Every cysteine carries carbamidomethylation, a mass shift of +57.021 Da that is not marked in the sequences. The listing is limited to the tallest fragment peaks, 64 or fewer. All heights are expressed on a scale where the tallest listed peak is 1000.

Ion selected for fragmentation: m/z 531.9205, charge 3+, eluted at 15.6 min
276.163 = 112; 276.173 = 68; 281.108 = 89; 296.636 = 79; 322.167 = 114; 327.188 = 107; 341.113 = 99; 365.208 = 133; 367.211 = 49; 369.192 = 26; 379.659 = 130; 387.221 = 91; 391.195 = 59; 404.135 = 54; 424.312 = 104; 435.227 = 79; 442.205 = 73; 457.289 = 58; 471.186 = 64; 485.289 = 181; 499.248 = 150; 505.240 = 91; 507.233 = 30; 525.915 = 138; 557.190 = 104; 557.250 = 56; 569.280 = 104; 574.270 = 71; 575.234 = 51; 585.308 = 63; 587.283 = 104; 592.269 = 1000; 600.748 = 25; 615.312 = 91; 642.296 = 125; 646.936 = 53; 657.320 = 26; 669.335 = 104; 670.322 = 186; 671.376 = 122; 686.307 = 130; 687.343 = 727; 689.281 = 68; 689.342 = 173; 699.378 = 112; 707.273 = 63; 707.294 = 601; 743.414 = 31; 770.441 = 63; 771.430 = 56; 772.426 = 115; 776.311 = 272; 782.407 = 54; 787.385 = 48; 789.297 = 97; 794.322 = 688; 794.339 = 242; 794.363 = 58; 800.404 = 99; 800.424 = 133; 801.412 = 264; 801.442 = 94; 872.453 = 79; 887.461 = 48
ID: EVTDFDSFTEYLK
Conf.: about even, 60%
Next best: nothing close
Precursor neutral mass: 1592.740 Da
Matched peaks: 592.269 b5 | 794.322 b7 | 707.294 b6 | 776.311 b7-H2O | 525.915 prec-H2O³⁺ | 800.424 y6 | 435.227 y7-H2O²⁺ | 689.281 b6-H2O | 782.407 y6-H2O | 887.461 y7

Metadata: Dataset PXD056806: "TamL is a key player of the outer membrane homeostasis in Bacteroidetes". Sample organism: Flavobacterium johnsoniae. Sample details: medium: CYE medium. Peptides were produced with trypsin as the protease. Measured on timsTOF Pro.